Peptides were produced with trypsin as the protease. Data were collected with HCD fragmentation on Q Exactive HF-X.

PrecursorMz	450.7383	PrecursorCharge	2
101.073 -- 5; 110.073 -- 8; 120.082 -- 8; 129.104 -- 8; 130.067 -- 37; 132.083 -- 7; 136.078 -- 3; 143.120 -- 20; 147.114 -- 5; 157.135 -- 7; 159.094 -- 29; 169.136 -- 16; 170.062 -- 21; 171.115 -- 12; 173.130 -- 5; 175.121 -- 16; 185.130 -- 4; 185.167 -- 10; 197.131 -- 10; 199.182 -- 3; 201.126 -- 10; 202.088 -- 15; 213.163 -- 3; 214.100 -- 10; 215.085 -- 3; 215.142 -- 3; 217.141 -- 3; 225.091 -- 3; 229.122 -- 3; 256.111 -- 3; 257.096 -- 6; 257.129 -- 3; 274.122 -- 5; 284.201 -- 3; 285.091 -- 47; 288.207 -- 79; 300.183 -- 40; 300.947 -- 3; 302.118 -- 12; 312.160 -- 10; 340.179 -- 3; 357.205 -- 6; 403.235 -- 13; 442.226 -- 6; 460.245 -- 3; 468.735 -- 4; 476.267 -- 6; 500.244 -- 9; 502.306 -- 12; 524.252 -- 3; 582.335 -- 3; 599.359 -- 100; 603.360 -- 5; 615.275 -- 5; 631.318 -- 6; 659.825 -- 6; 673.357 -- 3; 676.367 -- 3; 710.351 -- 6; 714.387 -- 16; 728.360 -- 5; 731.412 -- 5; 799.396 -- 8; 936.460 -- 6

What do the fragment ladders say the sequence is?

Neutral mass 899.462 Da (precursor m/z 450.7383, 2+).

y series, read from the C-terminus, starting from water plus a proton (19.018):
y1 175.121: +156.103 = R
y2 288.207: +113.086 = L/I
y3 403.235: +115.028 = D
y4 502.306: +99.071 = V
y5 599.359: +97.053 = P
y6 714.387: +115.028 = D
Mass difference, last y ion to MH+: 186.08 = W

Match = WDPVDIR, mass (calc.) = 899.450 Da. The mass differences alone cannot distinguish L from I.

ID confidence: 0.99
Assignments: 159.094: W immonium, 169.136: int. PV-CO, 175.121: y1, 197.131: int. PV, 201.126: int. DI-CO, 229.122: int. DI, 274.122: a2, 288.207: y2, 300.183: y5++, 302.118: b2, 312.160: int. DPV, 403.235: y3, 442.226: precursor-NH3++, 502.306: y4, 582.335: y5-NH3, 599.359: y5, 714.387: y6